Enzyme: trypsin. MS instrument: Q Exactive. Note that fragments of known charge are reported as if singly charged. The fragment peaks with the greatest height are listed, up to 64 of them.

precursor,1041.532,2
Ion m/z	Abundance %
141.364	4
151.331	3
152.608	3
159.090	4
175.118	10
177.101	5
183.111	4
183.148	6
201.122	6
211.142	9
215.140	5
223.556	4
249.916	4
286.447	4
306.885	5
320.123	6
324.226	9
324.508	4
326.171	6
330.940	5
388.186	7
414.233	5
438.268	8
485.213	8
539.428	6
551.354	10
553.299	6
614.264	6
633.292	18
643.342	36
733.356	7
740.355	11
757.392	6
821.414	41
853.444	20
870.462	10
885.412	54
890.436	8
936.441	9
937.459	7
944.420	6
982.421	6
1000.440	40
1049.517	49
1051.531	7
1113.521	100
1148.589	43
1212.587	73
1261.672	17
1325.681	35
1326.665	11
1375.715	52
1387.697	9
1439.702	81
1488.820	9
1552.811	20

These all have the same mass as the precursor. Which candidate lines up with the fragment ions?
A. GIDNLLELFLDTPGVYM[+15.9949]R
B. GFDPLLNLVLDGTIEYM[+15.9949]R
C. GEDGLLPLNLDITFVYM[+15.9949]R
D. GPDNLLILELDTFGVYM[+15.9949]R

Candidate B. Match counts for b and y ions: 2 for A, 14 for B, 2 for C and 2 for D.

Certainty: very strong, 99%
Annotated peaks: y(1) (175.12); a(2) (177.10); int(PL-28) (183.15); int(PL) (211.14); int(TI) (215.14); b(3) (320.12); int(PLL) (324.23); int(DPL) (326.17); int(PLLN) (438.27); y(3) (485.21); int(PLLNL) (551.35); y(4) (614.26); b(6) (643.34); b(7)-17 (740.36); b(7) (757.39); y(7)-64 (821.41); b(8)-17 (853.44); b(8) (870.46); y(7) (885.41); y(8)-64 (936.44); y(8)-18 (982.42); y(8) (1000.44); y(9)-64 (1049.52); y(9) (1113.52); y(10)-64 (1148.59); y(10) (1212.59); y(11)-64 (1261.67); y(11) (1325.68); y(12)-64 (1375.72); y(12) (1439.70); y(13) (1552.81)